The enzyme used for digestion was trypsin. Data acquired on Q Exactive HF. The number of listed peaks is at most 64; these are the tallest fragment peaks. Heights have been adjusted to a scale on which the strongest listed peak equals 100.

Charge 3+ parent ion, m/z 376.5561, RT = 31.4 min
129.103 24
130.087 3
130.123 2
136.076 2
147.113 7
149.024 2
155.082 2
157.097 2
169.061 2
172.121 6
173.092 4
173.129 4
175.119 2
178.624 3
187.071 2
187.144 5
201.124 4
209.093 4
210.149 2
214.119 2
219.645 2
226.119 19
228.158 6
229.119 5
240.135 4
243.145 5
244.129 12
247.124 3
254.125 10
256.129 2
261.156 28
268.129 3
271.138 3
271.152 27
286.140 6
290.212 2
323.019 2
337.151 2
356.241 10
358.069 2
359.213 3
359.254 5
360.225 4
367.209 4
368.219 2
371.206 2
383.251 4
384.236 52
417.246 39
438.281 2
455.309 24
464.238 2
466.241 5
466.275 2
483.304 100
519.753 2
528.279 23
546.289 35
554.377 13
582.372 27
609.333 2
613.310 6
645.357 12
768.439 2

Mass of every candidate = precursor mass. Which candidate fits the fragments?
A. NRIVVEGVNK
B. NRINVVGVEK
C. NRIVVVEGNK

Answer: A, NRIVVEGVNK.

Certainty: 0.99
Ion assignments:
147.113  y1 +K
261.156  y2 +N
360.225  y3 +V
417.246  y4 +G
546.289  y5 +E
645.357  y6 +V
271.152  b2 +NR
384.236  b3 +I
483.304  b4 +V
582.372  b5 +V
768.439  b7 +EG
129.103  y1-H2O
130.087  y1-NH3
243.145  y2-H2O
244.129  y2-NH3
528.279  y5-H2O
254.125  b2-NH3
367.209  b3-NH3
466.275  b4-NH3
356.241  a3
455.309  a4
554.377  a5
157.097  internal GV
169.061  internal EG-H2O
187.071  internal EG
201.124  internal VE-CO
214.119  internal VN
229.119  internal VE
268.129  internal VEG-H2O
271.138  internal GVN
286.140  internal VEG